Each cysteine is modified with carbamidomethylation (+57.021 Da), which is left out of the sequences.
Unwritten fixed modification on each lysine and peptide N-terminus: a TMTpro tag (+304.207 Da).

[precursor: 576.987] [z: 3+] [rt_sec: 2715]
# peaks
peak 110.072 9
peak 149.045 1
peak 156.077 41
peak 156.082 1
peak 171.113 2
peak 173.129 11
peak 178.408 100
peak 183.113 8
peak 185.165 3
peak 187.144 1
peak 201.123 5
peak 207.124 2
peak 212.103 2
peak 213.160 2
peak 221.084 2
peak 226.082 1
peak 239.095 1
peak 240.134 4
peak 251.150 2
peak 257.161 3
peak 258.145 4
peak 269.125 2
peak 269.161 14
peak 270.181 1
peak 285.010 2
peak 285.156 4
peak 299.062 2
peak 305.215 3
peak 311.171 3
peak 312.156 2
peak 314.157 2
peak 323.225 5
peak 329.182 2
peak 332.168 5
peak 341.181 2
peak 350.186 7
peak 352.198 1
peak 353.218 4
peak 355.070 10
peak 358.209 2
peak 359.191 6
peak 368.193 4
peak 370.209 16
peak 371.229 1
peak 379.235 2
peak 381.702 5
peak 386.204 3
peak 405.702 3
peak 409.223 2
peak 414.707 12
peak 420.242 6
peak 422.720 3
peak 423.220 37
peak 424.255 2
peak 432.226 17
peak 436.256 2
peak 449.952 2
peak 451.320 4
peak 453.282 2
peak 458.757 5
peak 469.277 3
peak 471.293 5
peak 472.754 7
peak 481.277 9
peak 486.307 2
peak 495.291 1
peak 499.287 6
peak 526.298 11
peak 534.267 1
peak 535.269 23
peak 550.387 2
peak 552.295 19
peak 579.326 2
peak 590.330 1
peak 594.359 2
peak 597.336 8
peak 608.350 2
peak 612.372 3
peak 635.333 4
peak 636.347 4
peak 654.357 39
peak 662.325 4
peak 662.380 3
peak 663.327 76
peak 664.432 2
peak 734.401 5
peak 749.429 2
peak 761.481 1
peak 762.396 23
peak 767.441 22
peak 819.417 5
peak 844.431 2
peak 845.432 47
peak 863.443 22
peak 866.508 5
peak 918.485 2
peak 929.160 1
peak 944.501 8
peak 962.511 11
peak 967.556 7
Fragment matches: y1 (156.08) | y2 (269.16) | y3 (370.21) | y4 (469.28) | y5 (526.30) | y6 (597.34) | y7 (654.36) | y8 (767.44) | y9 (866.51) | y10 (967.56) | b1 (420.24) | b2 (535.27) | b3 (663.33) | b4 (762.40) | b5 (863.44) | b6 (962.51) | y2-H2O (251.15) | y3-H2O (352.20) | y6-H2O (579.33) | y7-H2O (636.35) | y8-H2O (749.43) | b5-H2O (845.43) | b6-H2O (944.50) | a3 (635.33) | a4 (734.40) | internal-IG (171.11) | internal-VT-CO (173.13) | internal-VT-H2O (183.11) | internal-VI-CO (185.17) | internal-VT (201.12) | internal-VI (213.16) | internal-GVT-H2O (240.13) | internal-GVT (258.15) | internal-VIG (270.18) | internal-GAGV (285.16) | internal-QVT-H2O (311.17) | internal-QVT (329.18) | internal-TVIG (371.23) | immonium H (110.07) | whole tag (305.22)
Best hit: DDQVTVIGAGVTLH - 99%
Elemental formula: C69[13C]7H126N18[15N]2O25
Calculated mass: 1727.9379 Da
Share of listed intensity explained: 57%
Backbone bonds with an ion: 13 of 13
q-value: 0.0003
Protein's organism: Homo sapiens
Measured neutral mass: 1727.939 Da

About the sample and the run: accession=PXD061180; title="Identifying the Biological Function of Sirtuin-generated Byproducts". Sample: Homo sapiens. Digested with trypsin. Measured on Orbitrap Fusion Lumos (HCD).